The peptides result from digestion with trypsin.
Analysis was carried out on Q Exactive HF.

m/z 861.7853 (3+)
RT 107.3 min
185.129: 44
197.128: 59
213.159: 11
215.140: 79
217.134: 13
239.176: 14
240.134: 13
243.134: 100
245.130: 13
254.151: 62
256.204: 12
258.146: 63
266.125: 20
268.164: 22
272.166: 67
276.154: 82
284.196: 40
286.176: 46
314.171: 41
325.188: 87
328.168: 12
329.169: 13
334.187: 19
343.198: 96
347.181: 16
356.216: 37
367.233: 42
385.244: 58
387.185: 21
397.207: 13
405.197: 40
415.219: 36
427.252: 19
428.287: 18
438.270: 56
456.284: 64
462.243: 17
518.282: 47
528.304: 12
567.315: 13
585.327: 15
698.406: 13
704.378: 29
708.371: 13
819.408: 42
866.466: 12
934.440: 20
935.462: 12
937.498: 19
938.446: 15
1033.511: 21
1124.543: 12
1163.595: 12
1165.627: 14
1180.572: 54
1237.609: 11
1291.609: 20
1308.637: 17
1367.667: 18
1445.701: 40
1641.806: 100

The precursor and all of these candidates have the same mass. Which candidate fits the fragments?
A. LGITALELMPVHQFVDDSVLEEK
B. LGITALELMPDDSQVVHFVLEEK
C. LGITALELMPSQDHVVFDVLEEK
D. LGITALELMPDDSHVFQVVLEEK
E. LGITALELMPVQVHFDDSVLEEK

Answer: A, LGITALELMPVHQFVDDSVLEEK. The matched b and y ions number 15 for A, 8 for B, 8 for C, 8 for D and 12 for E.

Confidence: very high, 99%
Ions assigned: 276.15 (y2), 405.20 (y3), 518.28 (y4), 704.38 (y6), 819.41 (y7), 934.44 (y8), 1033.51 (y9), 1180.57 (y10), 1308.64 (y11), 1445.70 (y12), 1641.81 (y14), 284.20 (b3), 385.24 (b4), 456.28 (b5), 698.41 (b7), 258.15 (y2-H2O), 387.19 (y3-H2O), 1291.61 (y11-NH3), 367.23 (b4-H2O), 438.27 (b5-H2O), 256.20 (a3), 428.29 (a5), 185.13 (int(AL)), 197.13 (int(PV)), 213.16 (int(VL)), 215.14 (int(IT)), 217.13 (int(LM-CO)), 243.13 (int(LE)), 245.13 (int(LM)), 266.13 (int(HQ)), 268.16 (int(ITA-H2O)), 286.18 (int(ITA)), 314.17 (int(ALE)), 328.17 (int(MPV)), 334.19 (int(PVH)), 343.20 (int(GITA)), 356.22 (int(LEL)), 415.22 (int(TALE)), 427.25 (int(ALEL)), 462.24 (int(PVHQ))